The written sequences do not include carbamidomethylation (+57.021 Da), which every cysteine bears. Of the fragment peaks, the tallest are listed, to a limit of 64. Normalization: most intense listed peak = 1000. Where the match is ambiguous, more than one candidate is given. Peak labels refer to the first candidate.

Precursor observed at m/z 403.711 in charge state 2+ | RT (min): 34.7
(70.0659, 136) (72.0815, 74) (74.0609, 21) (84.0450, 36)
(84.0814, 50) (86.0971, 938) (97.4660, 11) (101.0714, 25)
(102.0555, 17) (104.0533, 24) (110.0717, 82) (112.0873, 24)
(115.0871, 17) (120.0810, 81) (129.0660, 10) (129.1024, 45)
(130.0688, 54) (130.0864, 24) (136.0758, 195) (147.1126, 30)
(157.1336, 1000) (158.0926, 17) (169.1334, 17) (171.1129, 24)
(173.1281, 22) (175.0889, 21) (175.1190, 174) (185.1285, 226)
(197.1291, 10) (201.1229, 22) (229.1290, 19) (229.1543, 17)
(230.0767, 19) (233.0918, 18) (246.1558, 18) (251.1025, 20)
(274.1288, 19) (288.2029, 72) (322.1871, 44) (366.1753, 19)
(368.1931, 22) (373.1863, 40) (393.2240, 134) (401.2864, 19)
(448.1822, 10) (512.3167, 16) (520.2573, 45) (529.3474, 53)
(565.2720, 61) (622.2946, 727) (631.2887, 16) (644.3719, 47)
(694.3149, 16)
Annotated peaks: y1 +R = 175.1190; y2 +A = 246.1558; y3 +F = 393.2240; y5 +GD = 565.2720; y6 +G = 622.2946; y7^2+ +L = 368.1931; b2 +AL = 185.1285; y1-NH3 = 158.0926; y2-NH3 = 229.1290; a2 = 157.1336; internal LG = 171.1129; internal GGD = 230.0767; L/I immonium = 86.0971; R-NH3 immonium = 112.0873; F immonium = 120.0810
Match: ALGGDFAR, probability 0.99
PTMs: none
Theoretical neutral mass: 805.4083 Da
Explained intensity: 71%
Bond coverage: 6 of 7
Order not shown by the fragments: G4-D5

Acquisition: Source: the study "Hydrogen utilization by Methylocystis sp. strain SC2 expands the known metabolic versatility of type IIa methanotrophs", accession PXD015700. The sample derives from Methylocystis hydrogenophila. The sample: strain: SC2; material: cells. Protease for the digest: trypsin. The peptides were measured on Q Exactive.